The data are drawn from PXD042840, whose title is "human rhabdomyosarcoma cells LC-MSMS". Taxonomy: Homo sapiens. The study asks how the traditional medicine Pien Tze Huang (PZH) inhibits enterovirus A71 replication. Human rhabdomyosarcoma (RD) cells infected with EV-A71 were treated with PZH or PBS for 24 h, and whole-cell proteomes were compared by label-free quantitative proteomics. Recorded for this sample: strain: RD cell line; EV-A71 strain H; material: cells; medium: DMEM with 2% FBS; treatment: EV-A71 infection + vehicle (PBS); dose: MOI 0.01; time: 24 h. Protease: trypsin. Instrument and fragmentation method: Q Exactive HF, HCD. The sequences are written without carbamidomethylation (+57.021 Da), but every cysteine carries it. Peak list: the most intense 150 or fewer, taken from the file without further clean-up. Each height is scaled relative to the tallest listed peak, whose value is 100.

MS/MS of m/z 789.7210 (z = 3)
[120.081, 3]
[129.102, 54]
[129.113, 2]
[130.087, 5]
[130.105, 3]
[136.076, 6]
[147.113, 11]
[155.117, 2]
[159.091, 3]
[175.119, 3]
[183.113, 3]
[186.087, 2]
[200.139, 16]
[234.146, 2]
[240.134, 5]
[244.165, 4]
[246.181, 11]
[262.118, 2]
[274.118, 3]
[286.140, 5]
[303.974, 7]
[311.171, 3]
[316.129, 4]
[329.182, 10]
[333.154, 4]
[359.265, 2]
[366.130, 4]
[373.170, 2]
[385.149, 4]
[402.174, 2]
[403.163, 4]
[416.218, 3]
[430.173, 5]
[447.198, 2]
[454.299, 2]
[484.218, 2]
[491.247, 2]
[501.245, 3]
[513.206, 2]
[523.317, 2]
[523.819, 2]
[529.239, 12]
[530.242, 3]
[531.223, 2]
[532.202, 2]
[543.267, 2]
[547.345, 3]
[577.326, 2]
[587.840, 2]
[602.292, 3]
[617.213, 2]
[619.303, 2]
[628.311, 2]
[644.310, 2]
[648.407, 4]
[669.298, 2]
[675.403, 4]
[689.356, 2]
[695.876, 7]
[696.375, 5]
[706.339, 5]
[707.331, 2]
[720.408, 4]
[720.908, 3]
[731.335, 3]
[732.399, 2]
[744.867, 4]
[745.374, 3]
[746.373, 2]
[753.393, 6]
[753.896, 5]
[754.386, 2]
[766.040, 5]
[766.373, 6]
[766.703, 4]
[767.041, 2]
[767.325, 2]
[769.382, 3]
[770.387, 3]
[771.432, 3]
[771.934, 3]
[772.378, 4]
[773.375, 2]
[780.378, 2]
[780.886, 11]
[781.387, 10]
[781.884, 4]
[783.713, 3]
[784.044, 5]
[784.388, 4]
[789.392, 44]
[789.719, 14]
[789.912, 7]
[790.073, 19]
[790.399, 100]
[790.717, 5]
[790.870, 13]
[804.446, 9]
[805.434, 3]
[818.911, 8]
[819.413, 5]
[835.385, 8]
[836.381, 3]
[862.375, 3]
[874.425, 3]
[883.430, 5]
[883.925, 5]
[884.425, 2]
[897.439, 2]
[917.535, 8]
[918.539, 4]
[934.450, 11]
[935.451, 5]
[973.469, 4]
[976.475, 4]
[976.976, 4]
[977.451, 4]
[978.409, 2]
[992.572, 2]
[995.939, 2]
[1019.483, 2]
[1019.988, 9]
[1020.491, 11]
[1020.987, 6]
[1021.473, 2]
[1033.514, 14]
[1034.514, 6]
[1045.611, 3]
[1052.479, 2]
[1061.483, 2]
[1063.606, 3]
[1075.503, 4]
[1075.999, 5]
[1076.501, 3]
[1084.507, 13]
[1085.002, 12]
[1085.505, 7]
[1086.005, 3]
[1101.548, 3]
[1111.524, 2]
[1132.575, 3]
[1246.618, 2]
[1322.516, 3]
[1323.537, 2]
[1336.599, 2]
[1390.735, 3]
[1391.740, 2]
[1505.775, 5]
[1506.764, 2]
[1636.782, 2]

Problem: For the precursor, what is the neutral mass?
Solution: Neutral mass = 3 × (m/z − 1.00728) = 2366.141 Da.

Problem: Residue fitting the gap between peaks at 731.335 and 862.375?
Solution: Gap 131.040: methionine (M), residue mass 131.040.

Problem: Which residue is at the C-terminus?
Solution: K, lysine.

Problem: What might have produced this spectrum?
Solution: AKESWEMN(deam)SEEKLEQSTIVK
Match probability: 0.99

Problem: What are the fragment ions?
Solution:
129.102 → y1-H2O
130.087 → y1-NH3
130.105 → y1-H2O isotope
147.113 → y1
159.091 → imm(W)
183.113 → b2-NH3
200.139 → b2
246.181 → y2
274.118 → internal-SW
311.171 → b3-H2O
316.129 → internal-WE
329.182 → b3
359.265 → y3
385.149 → internal-ESW-H2O
403.163 → internal-ESW
416.218 → b4
523.317 → y9++
523.819 → y9++ isotope
532.202 → internal-ESWE
547.345 → y5
587.840 → y10++
602.292 → b5
675.403 → y6
695.876 → y12++
696.375 → y12++ isotope
731.335 → b6
744.867 → y13-NH3++
745.374 → y13-NH3++ isotope
753.393 → y13++
753.896 → y13++ isotope
766.040 → y19+++
766.373 → y19+++ isotope
766.703 → y19+++ 2nd isotope
767.041 → y19+++ 3rd isotope
783.713 → precursor-H2O+++
784.044 → precursor-NH3+++
789.719 → precursor+++
804.446 → y7
818.911 → y14++
819.413 → y14++ isotope
862.375 → b7
874.425 → y15-H2O++
883.430 → y15++
883.925 → y15++ isotope
884.425 → y15++ 2nd isotope
917.535 → y8
918.539 → y8 isotope
976.475 → y16++
976.976 → y16++ isotope
995.939 → b17-H2O++
1019.988 → y17++
1020.491 → y17++ isotope
1020.987 → y17++ 2nd isotope
1045.611 → y9
1052.479 → b18-H2O++
1061.483 → b18++
1075.503 → y18-H2O++
1075.999 → y18-NH3++
1076.501 → y18-NH3++ isotope
1084.507 → y18++
1085.002 → y18++ isotope
1085.505 → y18++ 2nd isotope
1086.005 → y18++ 3rd isotope
1322.516 → b11
1390.735 → y12
1391.740 → y12 isotope
1505.775 → y13